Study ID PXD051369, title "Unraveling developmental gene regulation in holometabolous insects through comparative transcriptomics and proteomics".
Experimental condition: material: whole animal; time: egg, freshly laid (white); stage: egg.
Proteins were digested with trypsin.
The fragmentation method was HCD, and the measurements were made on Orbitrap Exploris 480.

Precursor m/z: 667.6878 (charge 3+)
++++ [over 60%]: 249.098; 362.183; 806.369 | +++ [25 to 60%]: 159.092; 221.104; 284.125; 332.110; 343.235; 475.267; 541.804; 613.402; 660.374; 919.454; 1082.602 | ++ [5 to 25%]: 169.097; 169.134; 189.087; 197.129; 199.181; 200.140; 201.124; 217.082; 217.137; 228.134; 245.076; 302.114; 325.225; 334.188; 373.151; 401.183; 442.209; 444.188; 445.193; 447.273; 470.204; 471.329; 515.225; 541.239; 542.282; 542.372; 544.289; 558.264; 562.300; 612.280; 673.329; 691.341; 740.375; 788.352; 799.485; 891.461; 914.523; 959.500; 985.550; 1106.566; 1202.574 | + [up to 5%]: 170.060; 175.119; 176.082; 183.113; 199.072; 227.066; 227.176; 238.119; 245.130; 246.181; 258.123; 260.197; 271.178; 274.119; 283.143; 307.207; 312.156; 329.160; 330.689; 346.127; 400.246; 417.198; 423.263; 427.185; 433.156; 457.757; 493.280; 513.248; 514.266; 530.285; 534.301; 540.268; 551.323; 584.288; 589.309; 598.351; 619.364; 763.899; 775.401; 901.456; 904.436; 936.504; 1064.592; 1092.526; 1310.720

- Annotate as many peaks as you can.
  imm. W (159.092) | int PA (169.097) | int PV-CO (169.134) | int LS-H2O (183.113) | int SE-CO (189.087) | int PV (197.129) | int SE-H2O (199.072) | int LL-CO (199.181) | int AK (200.140) | int LS (201.124) | int SE (217.082) | a2 (221.104) | int ED-H2O (227.066) | int LL (227.176) | int ED (245.076) | y2 (246.181) | b2 (249.098) | int WA (258.123) | int AAK (271.178) | int DW-CO (274.119) | int PAD (284.125) | int DW (302.114) | y6++ (307.207) | y3-H2O (325.225) | int WAA (329.160) | int SED (332.110) | a3 (334.188) | y3 (343.235) | b3 (362.183) | int ADW (373.151) | y7++ (400.246) | int ADWA (444.188) | int LSED (445.193) | a4 (447.273) | y8++ (457.757) | int PADW (470.204) | y4 (471.329) | b4 (475.267) | y9++ (493.280) | int PADWA (541.239) | y10++ (541.804) | y5 (542.372) | b5-H2O (544.289) | b5 (562.300) | y11++ (598.351) | int PADWAA (612.280) | y6 (613.402) | b6-H2O (673.329) | b6 (691.341) | y14++ (763.899) | b7-H2O (788.352) | y7 (799.485) | b7 (806.369) | a8 (891.461) | b8 (919.454) | y17-H2O++ (936.504) | y9 (985.550) | y10-H2O (1064.592) | y10 (1082.602) | b11 (1202.574) | y12 (1310.720)

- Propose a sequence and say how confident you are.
  (pyro)-QHLLSEDLPADWAAKPVK (99%)

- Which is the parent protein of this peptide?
  Protein disulfide-isomerase (PDI, Q9GPH2), residues 351 to 368.

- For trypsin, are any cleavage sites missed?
  Zero missed sites.